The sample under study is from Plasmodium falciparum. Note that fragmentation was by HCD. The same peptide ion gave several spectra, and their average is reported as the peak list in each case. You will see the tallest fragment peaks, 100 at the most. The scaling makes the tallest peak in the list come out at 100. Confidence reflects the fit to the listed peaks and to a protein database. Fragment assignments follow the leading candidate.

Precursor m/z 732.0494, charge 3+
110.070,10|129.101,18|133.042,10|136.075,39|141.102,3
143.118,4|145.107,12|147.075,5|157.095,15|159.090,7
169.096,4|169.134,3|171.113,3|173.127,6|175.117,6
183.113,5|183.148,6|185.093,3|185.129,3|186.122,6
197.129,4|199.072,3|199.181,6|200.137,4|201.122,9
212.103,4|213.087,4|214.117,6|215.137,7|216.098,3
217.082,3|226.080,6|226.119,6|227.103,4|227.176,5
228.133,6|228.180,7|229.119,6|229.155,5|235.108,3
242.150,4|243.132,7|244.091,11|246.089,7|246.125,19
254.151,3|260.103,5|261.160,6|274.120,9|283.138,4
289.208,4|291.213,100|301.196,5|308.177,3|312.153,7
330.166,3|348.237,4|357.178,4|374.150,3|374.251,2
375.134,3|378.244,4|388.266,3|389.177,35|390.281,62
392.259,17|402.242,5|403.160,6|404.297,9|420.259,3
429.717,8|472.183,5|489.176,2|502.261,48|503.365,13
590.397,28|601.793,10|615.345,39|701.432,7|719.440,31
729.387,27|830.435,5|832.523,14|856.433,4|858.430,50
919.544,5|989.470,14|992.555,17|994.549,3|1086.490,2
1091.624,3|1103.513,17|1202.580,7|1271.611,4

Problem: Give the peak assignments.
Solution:
* 291.213 = y1 +K[iTRAQ4plex]
* 390.281 = y2 +V
* 503.365 = y3 +I
* 590.397 = y4 +S
* 719.440 = y5 +E
* 832.523 = y6 +I
* 992.555 = y7 +C[Carbamidomethyl]
* 1091.624 = y8 +V
* 389.177 = b2 +[iTRAQ4plex]-ED
* 502.261 = b3 +I
* 615.345 = b4 +I
* 729.387 = b5 +N
* 858.430 = b6 +E
* 989.470 = b7 +M
* 1103.513 = b8 +N
* 1202.580 = b9 +V
* 701.432 = y5-H2O
* 1086.490 = b8-NH3
* 830.435 = a6
* 173.127 = internal-SI-CO
* 183.113 = internal-SI-H2O
* 186.122 = internal-NV-CO
* 199.072 = internal-ES-H2O
* 199.181 = internal-II-CO
* 200.137 = internal-IN-CO
* 201.122 = internal-SI
* 214.117 = internal-NV
* 215.137 = internal-IE-CO
* 216.098 = internal-NE-CO
* 217.082 = internal-ES
* 226.080 = internal-NE-H2O
* 227.176 = internal-II
* 228.133 = internal-IN
* 229.119 = internal-DI
* 243.132 = internal-IE
* 244.091 = internal-NE
* 246.089 = internal-MN
* 246.125 = internal-C[Carbamidomethyl]I-CO
* 260.103 = internal-VC[Carbamidomethyl]
* 274.120 = internal-C[Carbamidomethyl]I
* 312.153 = internal-IES-H2O
* 330.166 = internal-IES
* 357.178 = internal-INE
* 374.150 = internal-NVC[Carbamidomethyl]
* 375.134 = internal-NEM
* 403.160 = internal-C[Carbamidomethyl]IE
* 489.176 = internal-NEMN
* 133.042 = immonium C(cam)
* 145.107 = intact tag

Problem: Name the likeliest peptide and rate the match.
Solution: {"[iTRAQ4plex]-EDIINEMNVC[Carbamidomethyl]IESIVK[iTRAQ4plex]": "99%"}